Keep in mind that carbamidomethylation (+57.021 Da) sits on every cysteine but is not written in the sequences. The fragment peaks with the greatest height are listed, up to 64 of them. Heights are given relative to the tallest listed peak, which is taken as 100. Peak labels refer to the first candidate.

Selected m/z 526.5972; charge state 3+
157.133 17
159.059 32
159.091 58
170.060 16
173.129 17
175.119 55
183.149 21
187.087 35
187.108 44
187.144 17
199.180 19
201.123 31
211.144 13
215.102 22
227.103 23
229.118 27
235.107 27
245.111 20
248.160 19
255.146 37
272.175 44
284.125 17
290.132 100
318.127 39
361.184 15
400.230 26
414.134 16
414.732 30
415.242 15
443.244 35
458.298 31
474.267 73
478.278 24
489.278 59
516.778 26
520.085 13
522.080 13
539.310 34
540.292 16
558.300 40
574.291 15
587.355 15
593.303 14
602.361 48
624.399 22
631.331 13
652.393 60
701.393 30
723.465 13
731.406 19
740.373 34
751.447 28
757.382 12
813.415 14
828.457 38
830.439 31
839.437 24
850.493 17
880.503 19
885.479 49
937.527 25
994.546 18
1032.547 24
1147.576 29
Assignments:
- y4, 489.278
- y5, 602.361
- y6, 731.406
- y7, 828.457
- y7++, 414.732
- y8, 885.479
- y8++, 443.244
- y9, 1032.547
- y9++, 516.778
- y10, 1147.576
- y10++, 574.291
- b2, 318.127
- a2, 290.132
- internal-GPE, 284.125
- immonium W, 159.091
Likeliest peptide: MWIDFGPEIGERK
Match probability: 99%
Formula: C72H108N18O20S | Error: -0.7 ppm | Explained intensity: 32% | Backbone bonds with an ion: 8 of 12 | Protein: Chaperonin csaA (csaA, Q5LUZ0) | Order taken from the database: M1-W2, G10-K13

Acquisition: Species listed for the study: Alteromonas macleodii and Ruegeria pomeroyi DSS-3. Recorded for this sample: strain: DSS-3; material: cells; medium: glucose + acetate. The peptides result from digestion with trypsin. Acquisition instrument: Orbitrap Fusion.